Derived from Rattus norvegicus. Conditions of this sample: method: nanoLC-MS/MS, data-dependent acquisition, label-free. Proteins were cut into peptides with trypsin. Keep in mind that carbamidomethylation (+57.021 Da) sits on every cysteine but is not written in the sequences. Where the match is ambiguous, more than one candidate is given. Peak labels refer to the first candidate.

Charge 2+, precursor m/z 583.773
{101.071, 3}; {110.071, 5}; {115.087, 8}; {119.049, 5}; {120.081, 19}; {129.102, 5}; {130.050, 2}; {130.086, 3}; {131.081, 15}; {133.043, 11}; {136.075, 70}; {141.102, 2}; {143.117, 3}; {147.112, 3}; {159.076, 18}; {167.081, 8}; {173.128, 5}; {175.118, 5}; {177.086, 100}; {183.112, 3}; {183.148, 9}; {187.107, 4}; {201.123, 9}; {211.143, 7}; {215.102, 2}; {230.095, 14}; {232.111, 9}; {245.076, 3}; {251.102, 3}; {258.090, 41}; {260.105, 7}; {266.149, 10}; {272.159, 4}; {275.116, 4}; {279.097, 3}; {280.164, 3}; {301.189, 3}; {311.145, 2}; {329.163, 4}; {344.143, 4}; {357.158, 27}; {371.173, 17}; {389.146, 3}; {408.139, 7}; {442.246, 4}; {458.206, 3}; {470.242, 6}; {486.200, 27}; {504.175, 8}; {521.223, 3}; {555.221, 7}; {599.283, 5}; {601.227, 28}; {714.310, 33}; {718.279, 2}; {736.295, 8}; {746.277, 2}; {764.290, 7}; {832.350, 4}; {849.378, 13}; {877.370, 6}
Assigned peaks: 177.086 is y2 +SA; 211.143 is b2 +LP; 371.173 is b3 +C; 470.242 is b4 +V; 599.283 is b5 +E; 714.310 is b6 +D; 877.370 is b7 +Y; 159.076 is y2-H2O; 272.159 is y3-H2O; 183.148 is a2; 442.246 is a4; 849.378 is a7; 173.128 is internal LS-CO; 183.112 is internal LS-H2O; 201.123 is internal LS; 230.095 is internal PC-CO; 232.111 is internal CV-CO; 245.076 is internal ED; 251.102 is internal DY-CO; 258.090 is internal PC; 260.105 is internal CV; 279.097 is internal DY; 344.143 is internal VED; 357.158 is internal PCV; 389.146 is internal CVE; 408.139 is internal EDY; 486.200 is internal PCVE; 504.175 is internal CVED; 521.223 is internal EDYL; 601.227 is internal PCVED; 764.290 is internal PCVEDY; 133.043 is C(cam) immonium; 136.075 is Y immonium
Shortlist:
* LPCVEDYLSA | 0.99
Modified residues: only the fixed ones
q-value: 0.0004
Neutral mass: 1165.531 Da
Peptide ends: one end was not made by the enzyme
Residues whose order the peaks leave open: L1-P2, S9-A10